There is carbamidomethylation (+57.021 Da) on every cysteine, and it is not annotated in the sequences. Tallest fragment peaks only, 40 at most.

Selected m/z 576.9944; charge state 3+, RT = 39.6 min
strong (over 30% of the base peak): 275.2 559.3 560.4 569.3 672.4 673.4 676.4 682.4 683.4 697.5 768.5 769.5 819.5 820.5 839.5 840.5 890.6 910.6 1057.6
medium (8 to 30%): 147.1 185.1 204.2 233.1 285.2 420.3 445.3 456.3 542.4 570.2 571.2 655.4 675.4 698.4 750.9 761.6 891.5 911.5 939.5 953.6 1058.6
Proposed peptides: {"KPLESAAAAAFINGLAGK": 0.99}
Modifications: none; Chemical formula: C78H129N21O23; Calculated mass: 1727.9570 Da; Precursor error: +2.5 ppm; Backbone bonds with an ion: 10 of 17
Labelled peaks:
147.1,y1
204.2,y2
275.2,y3
420.3,b9²⁺
445.3,y5
542.4,y6-NH3
559.3,y6
560.4,y6 M+1
655.4,y7-NH3
672.4,y7
673.4,y7 M+1
697.5,b7
698.4,b7 M+1
768.5,b8
769.5,b8 M+1
819.5,y8
820.5,y8 M+1
839.5,b9
840.5,b9 M+1
890.6,y9
891.5,y9 M+1
910.6,b10
911.5,b10 M+1
1057.6,b11
1058.6,b11 M+1

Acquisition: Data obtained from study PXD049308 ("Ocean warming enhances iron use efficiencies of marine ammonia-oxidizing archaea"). This sample is of Nitrosopumilus maritimus SCM1 origin. The study asks how growth temperature and iron availability interact to shape iron requirements and iron use efficiency in the marine ammonia-oxidizing archaeon Nitrosopumilus maritimus SCM1. Cultures were grown at 23, 27 and 32 °C under low-iron (250 nM) and high-iron (1.25 µM) conditions, and whole-cell proteomes were compared. Recorded for this sample: strain: SCM1; material: whole cells; medium: trace metal clean medium with 1 mM ammonia. The proteins were cleaved with trypsin. Spectra from Orbitrap Fusion. Fragment tolerance: 0.5 m/z.